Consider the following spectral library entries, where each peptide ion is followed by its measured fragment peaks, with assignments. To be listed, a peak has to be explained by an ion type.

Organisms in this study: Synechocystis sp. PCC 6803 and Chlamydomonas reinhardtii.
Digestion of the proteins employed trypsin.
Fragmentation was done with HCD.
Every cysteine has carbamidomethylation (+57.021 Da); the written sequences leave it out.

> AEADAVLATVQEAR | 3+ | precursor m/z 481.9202
[143.118,96] <int(AV-CO)>
[171.112,52] <int(AV)>
[173.092,704] <a2>
[173.128,222] <int(TV-CO)>
[175.119,253] <y1>
[185.129,98] <int(LA)>
[187.071,151] <int(AD)>
[201.087,488] <b2>
[201.123,130] <int(TV)>
[243.128,78] <y4-H2O^2>
[246.155,329] <y2>
[258.108,407] <int(QE)>
[272.125,96] <b3>
[286.138,110] <int(DAV)>
[298.102,61] <int(EAD-H2O)>
[301.665,84] <y5^2>
[311.171,70] <int(TVQ-H2O)>
[316.113,52] <int(EAD)>
[329.144,54] <int(QEA)>
[329.181,108] <int(TVQ)>
[339.167,70] <int(VQE-H2O)>
[357.176,148] <int(VQE)>
[369.140,102] <b4-H2O>
[375.197,251] <y3>
[378.702,75] <y7-H2O^2>
[387.150,175] <b4>
[428.214,81] <int(VQEA)>
[430.192,72] <a5>
[440.177,83] <b5-H2O>
[458.187,206] <b5>
[458.223,59] <int(TVQE)>
[485.245,71] <y4-H2O>
[486.228,128] <y4-NH3>
[503.256,999] <y4>
[529.260,56] <a6>
[557.255,289] <b6>
[602.325,529] <y5>
[670.339,170] <b7>
[703.370,938] <y6>
[756.400,332] <y7-H2O>
[774.407,786] <y7>
[869.480,384] <y8-H2O>
[887.493,390] <y8>
[968.552,99] <y9-H2O>
[986.557,51] <y9>
Confidence in the match: confident

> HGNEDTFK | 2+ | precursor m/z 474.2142
[120.081,999] <F immonium>
[129.102,651] <y1-H2O>
[130.086,330] <y1-NH3>
[147.113,414] <y1>
[195.087,377] <b2>
[294.181,351] <y2>
[553.200,468] <b5>
[636.235,372] <b6-H2O>
[654.244,550] <b6>
[810.364,628] <y7>
Confidence in the match: confident

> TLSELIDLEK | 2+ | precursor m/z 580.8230
[129.102,29] <y1-H2O>
[147.113,44] <y1>
[187.144,999] <a2>
[189.087,32] <int(SE-CO)>
[201.122,22] <int(LS)>
[215.139,164] <b2>
[217.081,59] <int(SE)>
[243.134,27] <int(EL)>
[276.154,65] <y2>
[312.157,36] <int(LSE-H2O)>
[330.166,71] <int(LSE)>
[342.201,44] <int(LID)>
[389.237,81] <y3>
[431.210,23] <b4>
[443.252,28] <int(LSEL)>
[464.753,31] <y8-H2O^2>
[471.245,38] <int(ELID)>
[504.264,121] <y4>
[617.349,97] <y5>
[730.433,139] <y6>
[859.476,46] <y7>
[928.493,25] <y8-H2O>
[946.505,494] <y8>
Confidence in the match: confident

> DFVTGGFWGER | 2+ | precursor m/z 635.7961
[120.081,94] <F immonium>
[175.118,132] <y1>
[201.123,113] <int(VT)>
[235.107,569] <a2>
[263.102,457] <b2>
[502.226,99] <b5-H2O>
[547.262,130] <y4>
[751.353,112] <y6>
[808.366,464] <y7>
[909.419,999] <y8>
[1008.488,278] <y9>
Confidence in the match: confident